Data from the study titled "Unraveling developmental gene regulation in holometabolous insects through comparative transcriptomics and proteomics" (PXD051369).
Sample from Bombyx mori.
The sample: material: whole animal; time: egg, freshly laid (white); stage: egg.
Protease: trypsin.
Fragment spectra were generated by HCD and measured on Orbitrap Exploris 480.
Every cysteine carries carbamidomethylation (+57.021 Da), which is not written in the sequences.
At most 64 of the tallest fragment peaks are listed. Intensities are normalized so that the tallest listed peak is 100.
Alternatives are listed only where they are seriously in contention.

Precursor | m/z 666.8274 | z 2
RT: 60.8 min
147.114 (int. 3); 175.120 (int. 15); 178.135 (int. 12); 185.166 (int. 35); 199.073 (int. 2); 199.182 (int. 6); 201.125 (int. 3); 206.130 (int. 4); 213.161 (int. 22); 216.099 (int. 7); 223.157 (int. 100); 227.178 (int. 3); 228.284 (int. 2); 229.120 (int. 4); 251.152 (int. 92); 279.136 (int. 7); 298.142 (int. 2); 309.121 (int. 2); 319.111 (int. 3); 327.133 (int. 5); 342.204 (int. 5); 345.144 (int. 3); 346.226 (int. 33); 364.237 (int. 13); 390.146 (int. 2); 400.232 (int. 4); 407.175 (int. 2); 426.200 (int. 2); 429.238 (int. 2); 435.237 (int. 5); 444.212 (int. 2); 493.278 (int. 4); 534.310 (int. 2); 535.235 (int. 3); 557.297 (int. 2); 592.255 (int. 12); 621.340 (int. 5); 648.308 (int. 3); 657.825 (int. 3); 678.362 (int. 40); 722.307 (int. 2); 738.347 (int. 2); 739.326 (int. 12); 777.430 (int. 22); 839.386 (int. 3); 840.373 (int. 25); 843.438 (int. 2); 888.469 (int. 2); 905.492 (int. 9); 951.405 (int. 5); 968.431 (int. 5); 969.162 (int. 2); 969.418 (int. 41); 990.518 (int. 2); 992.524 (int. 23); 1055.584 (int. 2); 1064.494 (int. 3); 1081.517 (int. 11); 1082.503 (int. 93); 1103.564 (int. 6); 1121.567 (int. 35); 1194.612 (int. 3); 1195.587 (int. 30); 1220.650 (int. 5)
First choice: unassigned